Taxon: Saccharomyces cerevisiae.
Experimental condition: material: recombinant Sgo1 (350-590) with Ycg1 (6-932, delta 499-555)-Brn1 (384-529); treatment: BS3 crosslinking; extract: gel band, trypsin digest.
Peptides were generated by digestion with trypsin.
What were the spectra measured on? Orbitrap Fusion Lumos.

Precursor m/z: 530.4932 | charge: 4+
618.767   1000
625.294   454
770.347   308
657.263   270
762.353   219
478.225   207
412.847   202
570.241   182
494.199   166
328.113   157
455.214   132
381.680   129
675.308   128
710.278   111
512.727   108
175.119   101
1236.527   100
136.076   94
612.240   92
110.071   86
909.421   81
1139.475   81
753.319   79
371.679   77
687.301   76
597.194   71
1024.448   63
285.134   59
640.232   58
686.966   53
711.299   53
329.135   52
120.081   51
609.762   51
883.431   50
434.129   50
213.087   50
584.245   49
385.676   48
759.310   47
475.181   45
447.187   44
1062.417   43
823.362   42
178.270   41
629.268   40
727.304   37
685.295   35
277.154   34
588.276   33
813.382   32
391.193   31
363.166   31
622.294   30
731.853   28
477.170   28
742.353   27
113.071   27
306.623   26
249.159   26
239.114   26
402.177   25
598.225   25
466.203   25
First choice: [+26.0157]-NDTHYLLPDDFHFSTDR
Confidence in the match: likely
Runners-up: none found
Observed mass: 2117.944 Da
Matched peaks: 110.071 (H immonium), 113.071 (a1), 120.081 (F immonium), 136.076 (Y immonium), 175.119 (y1), 213.087 (int(PD)), 239.114 (int(TH)), 249.159 (int(YL-CO)), 277.154 (int(YL)), 285.134 (int(FH)), 328.113 (int(PDD)), 329.135 (b5++), 381.680 (y6++), 385.676 (b6++), 391.193 (y3), 402.177 (int(THY)), 412.847 (y10+++), 455.214 (y7++), 466.203 (a4), 475.181 (int(PDDF)), 477.170 (b4-NH3), 478.225 (y4), 494.199 (b4), 512.727 (y8++), 570.241 (y9++), 588.276 (y14+++), 609.762 (y10-H2O++), 612.240 (int(PDDFH)), 618.767 (y10++), 625.294 (y5), 629.268 (a5), 640.232 (b5-NH3), 657.263 (b5), 675.308 (y11++), 731.853 (y12++), 742.353 (a6), 753.319 (b6-NH3), 759.310 (int(PDDFHF)), 762.353 (y6), 770.347 (b6), 813.382 (y13++), 883.431 (b7), 909.421 (y7), 1024.448 (y8), 1139.475 (y9), 1236.527 (y10)